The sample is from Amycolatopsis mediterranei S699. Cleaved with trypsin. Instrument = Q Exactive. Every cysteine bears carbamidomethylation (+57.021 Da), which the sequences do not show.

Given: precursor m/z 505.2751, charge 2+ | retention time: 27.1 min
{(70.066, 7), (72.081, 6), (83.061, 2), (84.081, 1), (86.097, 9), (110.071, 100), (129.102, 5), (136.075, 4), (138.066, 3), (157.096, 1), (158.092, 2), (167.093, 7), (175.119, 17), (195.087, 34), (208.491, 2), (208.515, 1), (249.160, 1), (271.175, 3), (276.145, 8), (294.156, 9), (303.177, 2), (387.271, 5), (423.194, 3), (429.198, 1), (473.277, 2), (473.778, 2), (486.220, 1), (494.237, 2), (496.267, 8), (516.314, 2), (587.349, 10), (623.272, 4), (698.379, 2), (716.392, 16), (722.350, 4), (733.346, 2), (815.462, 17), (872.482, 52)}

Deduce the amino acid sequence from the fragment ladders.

With m/z 505.2751 and charge 2+, the precursor has a neutral mass of 1008.536 Da.

We read the y series from the C-terminus, starting from water plus a proton (19.018):
y1 175.119: +156.101 = R
y3 387.271: +212.152 = a gap that fits L/I + V (order open)
y4 516.314: +129.043 = E
y5 587.349: +71.035 = A
y6 716.392: +129.043 = E
y7 815.462: +99.070 = V
y8 872.482: +57.020 = G
Remaining mass between the last y ion and MH+: 137.06 = H

b series, read from the N-terminus, beginning at a proton (1.007):
b2 195.087: +194.080 = a gap that fits G + H (order open)
b3 294.156: +99.069 = V
b4 423.194: +129.038 = E
b5 494.237: +71.043 = A
b6 623.272: +129.035 = E
b7 722.350: +99.078 = V
MH+ - H2O - last b ion: 269.18 = a gap that fits L/I + R (order open)

b 722.350 plus y 175.119 differs from the neutral mass plus two protons by 113.08 = L/I

HGVEAEVIR, calculated mass 1008.535 Da, is the peptide that was matched. These steps cannot tell L from I.

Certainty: 99%
Identified fragments: 175.119 [y1 +R], 387.271 [y3 +VI], 516.314 [y4 +E], 587.349 [y5 +A], 716.392 [y6 +E], 815.462 [y7 +V], 872.482 [y8 +G], 195.087 [b2 +HG], 294.156 [b3 +V], 423.194 [b4 +E], 494.237 [b5 +A], 623.272 [b6 +E], 722.350 [b7 +V], 158.092 [y1-NH3], 271.175 [y2-NH3], 698.379 [y6-H2O], 276.145 [b3-H2O], 167.093 [a2], 496.267 [prec-H2O++], 129.102 [GV-CO internal], 157.096 [GV internal], 429.198 [VEAE internal], 72.081 [immonium V], 86.097 [immonium L/I], 110.071 [immonium H]